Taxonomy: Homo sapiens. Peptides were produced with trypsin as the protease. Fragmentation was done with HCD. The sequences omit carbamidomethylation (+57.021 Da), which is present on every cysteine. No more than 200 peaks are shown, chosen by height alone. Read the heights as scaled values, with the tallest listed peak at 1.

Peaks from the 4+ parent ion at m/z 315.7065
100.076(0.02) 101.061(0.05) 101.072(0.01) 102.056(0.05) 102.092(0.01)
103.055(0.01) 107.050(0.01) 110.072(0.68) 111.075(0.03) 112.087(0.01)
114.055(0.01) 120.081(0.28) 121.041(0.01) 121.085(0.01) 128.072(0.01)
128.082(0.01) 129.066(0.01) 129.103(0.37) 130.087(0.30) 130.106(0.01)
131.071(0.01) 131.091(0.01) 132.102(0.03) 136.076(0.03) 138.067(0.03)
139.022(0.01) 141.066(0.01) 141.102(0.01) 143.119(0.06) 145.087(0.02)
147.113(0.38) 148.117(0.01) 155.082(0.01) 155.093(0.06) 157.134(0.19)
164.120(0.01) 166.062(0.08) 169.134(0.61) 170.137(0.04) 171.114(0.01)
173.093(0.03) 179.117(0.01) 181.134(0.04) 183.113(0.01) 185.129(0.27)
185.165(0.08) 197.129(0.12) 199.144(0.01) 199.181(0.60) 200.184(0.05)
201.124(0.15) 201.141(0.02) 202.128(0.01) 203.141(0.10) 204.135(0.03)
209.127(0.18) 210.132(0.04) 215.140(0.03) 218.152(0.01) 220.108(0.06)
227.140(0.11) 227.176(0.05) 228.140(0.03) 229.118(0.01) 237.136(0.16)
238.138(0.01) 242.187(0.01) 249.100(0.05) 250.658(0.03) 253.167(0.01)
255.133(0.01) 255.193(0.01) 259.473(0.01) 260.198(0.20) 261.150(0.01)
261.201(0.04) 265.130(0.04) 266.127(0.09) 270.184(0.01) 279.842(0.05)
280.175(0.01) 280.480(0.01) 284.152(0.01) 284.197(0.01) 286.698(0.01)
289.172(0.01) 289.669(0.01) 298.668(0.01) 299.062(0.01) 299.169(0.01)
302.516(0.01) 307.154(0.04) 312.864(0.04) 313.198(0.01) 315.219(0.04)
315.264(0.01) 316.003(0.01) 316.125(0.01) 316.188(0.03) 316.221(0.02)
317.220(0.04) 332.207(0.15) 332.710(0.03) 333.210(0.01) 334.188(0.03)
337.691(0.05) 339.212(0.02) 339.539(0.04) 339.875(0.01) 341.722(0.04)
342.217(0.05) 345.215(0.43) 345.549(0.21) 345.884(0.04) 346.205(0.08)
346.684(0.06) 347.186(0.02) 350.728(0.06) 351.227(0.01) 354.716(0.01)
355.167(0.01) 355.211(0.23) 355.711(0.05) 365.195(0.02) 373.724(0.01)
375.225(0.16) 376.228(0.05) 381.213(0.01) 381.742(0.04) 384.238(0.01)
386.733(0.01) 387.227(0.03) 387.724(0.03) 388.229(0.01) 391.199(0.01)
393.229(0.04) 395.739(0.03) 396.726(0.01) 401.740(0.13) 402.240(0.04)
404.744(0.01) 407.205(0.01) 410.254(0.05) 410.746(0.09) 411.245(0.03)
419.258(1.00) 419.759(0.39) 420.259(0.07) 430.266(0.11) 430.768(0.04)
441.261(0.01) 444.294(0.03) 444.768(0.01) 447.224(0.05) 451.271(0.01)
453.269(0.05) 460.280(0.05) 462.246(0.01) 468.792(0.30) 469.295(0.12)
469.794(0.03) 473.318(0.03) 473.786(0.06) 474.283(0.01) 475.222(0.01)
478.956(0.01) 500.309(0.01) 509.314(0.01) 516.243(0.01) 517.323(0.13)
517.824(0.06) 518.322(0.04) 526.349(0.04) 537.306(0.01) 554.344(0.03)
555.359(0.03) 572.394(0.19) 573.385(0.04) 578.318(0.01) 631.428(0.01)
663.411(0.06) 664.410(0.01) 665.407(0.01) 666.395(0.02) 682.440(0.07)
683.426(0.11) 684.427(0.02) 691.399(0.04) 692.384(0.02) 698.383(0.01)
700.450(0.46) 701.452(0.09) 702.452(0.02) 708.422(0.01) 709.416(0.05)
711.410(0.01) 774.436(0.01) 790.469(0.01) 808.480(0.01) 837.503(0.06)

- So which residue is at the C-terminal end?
  Lysine, i.e. K.

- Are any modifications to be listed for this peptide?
  None to report.

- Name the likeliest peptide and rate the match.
  LIPVHQVRGLK (confident)

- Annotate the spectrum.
  101.072 (Imm-Q); 110.072 (Imm-H); 111.075 (Imm-H M+1); 112.087 (Imm-R-17); 129.103 (y1-18); 130.087 (y1-17); 130.106 (y1-18 M+1); 131.091 (y1-17 M+1); 143.119 (internal GL-28); 147.113 (y1); 148.117 (y1 M+1); 169.134 (internal PV-28); 170.137 (internal PV-28 M+1); 171.114 (internal GL); 197.129 (internal PV); 199.181 (a2); 200.184 (a2 M+1); 227.176 (b2); 237.136 (internal VH); 238.138 (internal VH M+1); 242.187 (y2-18); 260.198 (y2); 261.201 (y2 M+1); 266.127 (internal HQ); 279.842 (y7^3); 280.175 (y7^3 M+1); 286.698 (y5^2); 312.864 (y8^3); 313.198 (internal VRG); 334.188 (internal PVH); 342.217 (y6-17^2); 345.215 (y9^3); 345.549 (y9^3 M+1); 345.884 (y9^3 M+2); 350.728 (y6^2); 351.227 (y6^2 M+1); 365.195 (internal VHQ); 384.238 (internal QVR); 410.746 (y7-17^2); 411.245 (y7-17^2 M+1); 419.258 (y7^2); 419.759 (y7^2 M+1); 420.259 (y7^2 M+2); 441.261 (internal QVRG); 460.280 (y8-17^2); 462.246 (internal PVHQ); 468.792 (y8^2); 469.295 (y8^2 M+1); 469.794 (y8^2 M+2); 473.318 (y4); 517.323 (y9^2); 517.824 (y9^2 M+1); 518.322 (y9^2 M+2); 555.359 (y5-17); 572.394 (y5); 683.426 (y6-17); 684.427 (y6-17 M+1); 700.450 (y6); 701.452 (y6 M+1); 702.452 (y6 M+2); 837.503 (y7)

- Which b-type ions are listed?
  b2.